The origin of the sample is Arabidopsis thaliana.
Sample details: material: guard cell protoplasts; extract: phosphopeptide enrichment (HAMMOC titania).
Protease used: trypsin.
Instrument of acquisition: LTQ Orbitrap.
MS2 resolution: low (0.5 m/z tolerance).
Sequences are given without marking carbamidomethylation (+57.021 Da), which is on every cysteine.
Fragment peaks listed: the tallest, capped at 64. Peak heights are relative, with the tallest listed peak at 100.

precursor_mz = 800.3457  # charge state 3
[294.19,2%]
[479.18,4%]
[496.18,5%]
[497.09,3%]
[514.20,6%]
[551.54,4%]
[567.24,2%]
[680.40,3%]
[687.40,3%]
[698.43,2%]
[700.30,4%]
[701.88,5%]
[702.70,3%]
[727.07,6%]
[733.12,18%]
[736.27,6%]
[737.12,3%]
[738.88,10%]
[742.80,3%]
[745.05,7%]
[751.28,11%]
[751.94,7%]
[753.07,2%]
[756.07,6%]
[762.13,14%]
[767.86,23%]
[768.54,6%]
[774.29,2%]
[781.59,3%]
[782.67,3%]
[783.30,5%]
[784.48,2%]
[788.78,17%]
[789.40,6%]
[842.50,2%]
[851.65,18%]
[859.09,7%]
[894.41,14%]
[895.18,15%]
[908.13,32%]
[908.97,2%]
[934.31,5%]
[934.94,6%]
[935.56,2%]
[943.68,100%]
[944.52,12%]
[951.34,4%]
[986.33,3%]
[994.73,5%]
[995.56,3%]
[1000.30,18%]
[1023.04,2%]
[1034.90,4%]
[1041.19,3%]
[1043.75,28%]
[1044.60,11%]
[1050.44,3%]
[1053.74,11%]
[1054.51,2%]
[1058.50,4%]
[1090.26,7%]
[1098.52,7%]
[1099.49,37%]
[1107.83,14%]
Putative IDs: {"GQQSIAIDDSNTS(+79.97)GHENRDFK": "tentative, 55%", "GQQSIAIDDS(+79.97)NTSGHENRDFK": "speculative, 30%", "GQQSIAIDDSNT(+79.97)SGHENRDFK": "speculative, 15%"}
Interpreted peaks for the leading candidate: 294.19 = y2, 514.20 = b5, 567.24 = b6-H2O, 680.40 = b7-H2O, 687.40 = y12-H3PO4(2+), 698.43 = b7, 736.27 = y12(2+), 738.88 = y19(3+), 745.05 = y13-H3PO4(2+), 767.86 = parent-H3PO4(3+), 851.65 = y14(2+), 859.09 = y15-H3PO4(2+), 894.41 = y16-H3PO4(2+), 908.13 = y15(2+), 943.68 = y16(2+), 1000.30 = y17(2+), 1043.75 = y18(2+), 1053.74 = b19(2+), 1058.50 = y19-H3PO4(2+), 1107.83 = y19(2+)